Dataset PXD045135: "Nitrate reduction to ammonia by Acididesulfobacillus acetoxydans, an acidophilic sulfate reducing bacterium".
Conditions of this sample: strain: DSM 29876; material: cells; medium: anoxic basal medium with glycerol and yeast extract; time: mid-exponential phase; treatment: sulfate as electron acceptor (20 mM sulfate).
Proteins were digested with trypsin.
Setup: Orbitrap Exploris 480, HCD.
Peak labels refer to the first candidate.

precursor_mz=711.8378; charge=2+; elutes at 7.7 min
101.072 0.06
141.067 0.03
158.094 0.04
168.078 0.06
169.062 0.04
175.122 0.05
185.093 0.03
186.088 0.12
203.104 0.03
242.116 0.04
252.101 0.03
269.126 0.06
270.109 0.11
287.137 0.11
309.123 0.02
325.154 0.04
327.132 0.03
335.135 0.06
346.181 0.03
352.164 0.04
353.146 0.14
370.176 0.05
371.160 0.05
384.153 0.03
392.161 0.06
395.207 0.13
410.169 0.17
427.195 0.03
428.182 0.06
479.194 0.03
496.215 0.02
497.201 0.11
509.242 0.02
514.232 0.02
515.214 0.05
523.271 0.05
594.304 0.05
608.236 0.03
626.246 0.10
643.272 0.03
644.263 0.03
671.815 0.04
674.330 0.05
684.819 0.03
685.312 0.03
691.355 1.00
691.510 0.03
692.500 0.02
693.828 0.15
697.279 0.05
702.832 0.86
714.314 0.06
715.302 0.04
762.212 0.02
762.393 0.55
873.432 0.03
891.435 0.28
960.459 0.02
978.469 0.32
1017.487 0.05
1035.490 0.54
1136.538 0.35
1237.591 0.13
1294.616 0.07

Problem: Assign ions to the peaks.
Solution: 175.122 = y1, 395.207 = y3, 523.271 = y4, 594.304 = y5, 691.355 = y6, 762.393 = y7, 891.435 = y8, 978.469 = y9, 1035.490 = y10, 1136.538 = y11, 1237.591 = y12, 1294.616 = y13, 186.088 = b2, 287.137 = b3, 674.330 = y6-NH3, 873.432 = y8-H2O, 960.459 = y9-H2O, 1017.487 = y10-H2O, 509.242 = y10-H2O^2+, 168.078 = b2-H2O, 169.062 = b2-NH3, 269.126 = b3-H2O, 270.109 = b3-NH3, 370.176 = b4-H2O, 371.160 = b4-NH3, 427.195 = b5-H2O, 428.182 = b5-NH3, 514.232 = b6-H2O, 515.214 = b6-NH3, 643.272 = b7-H2O, 644.263 = b7-NH3, 714.314 = b8-H2O, 715.302 = b8-NH3, 101.072 = a1, 158.094 = a2, 702.832 = p-H2O^2+, 185.093 = int. TT-H2O, 203.104 = int. TT

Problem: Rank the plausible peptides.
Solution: QGTTGSEAPAQGYR
Confidence: high

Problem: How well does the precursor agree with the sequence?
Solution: m/z calculated: 711.8340. Resulting error: +5.3 ppm.

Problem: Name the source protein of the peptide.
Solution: tetrahydrofolate synthase (DEACI_0067, A0A8S0Y1E5), residues 50 to 63.

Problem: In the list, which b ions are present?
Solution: b2 and b3.

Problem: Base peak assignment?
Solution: mz=691.355; ion=y6; description=the last 6 residues (PAQGYR), charge 1+